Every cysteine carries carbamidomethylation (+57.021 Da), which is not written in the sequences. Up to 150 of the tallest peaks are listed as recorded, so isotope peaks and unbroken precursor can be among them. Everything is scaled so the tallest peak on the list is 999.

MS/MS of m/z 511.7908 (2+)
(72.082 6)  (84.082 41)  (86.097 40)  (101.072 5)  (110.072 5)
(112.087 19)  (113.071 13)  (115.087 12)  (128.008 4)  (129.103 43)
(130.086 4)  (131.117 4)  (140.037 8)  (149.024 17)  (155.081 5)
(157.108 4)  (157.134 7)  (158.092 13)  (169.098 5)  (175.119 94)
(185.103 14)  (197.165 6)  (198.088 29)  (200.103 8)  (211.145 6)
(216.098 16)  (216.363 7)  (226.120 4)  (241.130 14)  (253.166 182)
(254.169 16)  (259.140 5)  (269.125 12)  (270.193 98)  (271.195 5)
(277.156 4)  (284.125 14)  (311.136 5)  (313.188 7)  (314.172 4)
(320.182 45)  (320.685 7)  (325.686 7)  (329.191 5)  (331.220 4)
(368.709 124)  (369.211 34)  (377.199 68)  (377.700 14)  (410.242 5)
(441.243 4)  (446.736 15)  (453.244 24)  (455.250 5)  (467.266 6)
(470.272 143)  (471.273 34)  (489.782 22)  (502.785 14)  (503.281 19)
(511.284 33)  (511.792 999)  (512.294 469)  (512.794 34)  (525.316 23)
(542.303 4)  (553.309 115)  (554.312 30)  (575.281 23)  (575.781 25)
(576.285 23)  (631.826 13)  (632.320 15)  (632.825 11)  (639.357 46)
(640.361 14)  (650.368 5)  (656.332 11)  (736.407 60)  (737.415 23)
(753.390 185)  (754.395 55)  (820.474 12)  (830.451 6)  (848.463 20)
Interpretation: LRPGEPPTR
Confidence in the match: firm
Mods: none; Theoretical neutral mass: 1021.5669 Da; Precursor error: +0.2 ppm; Explained intensity: 77%; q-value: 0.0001; From protein: DNA-directed RNA polymerase subunit beta (rpoB, Q0RRT0); Protein positions: 257-265; Protein's organism: Frankia alni; Residues whose order the peaks leave open: G4-E5, P7-T8
Interpreted peaks: imm(L/I) 86.097 | imm(R-NH3) 112.087 | internal PG 155.081 | y1-H2O 157.108 | y1-NH3 158.092 | y1 175.119 | b2-NH3 253.166 | b2-NH3 13C 254.169 | y2-NH3 259.140 | b2 270.193 | b2 13C 271.195 | b5²⁺ 277.156 | internal PGE 284.125 | b6²⁺ 325.686 | y7²⁺ 377.199 | y7²⁺ 13C 377.700 | y8-NH3²⁺ 446.736 | y4-NH3 453.244 | y8²⁺ 455.250 | y4 470.272 | y4 13C 471.273 | parent-H2O²⁺ 502.785 | parent-NH3²⁺ 503.281 | parent²⁺ 511.792 | parent²⁺ 13C 512.294 | parent²⁺ 13C2 512.794 | a5 525.316 | b5 553.309 | b5 13C 554.312 | b6 650.368 | y6 656.332 | y7 753.390 | y7 13C 754.395 | a8 820.474 | b8-H2O 830.451 | b8 848.463

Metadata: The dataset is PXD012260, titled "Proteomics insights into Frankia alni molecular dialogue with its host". Sample from Frankia alni ACN14a. Recorded for this sample: strain: ACN14a. Proteins were subjected to digestion with trypsin. Spectra from Q Exactive.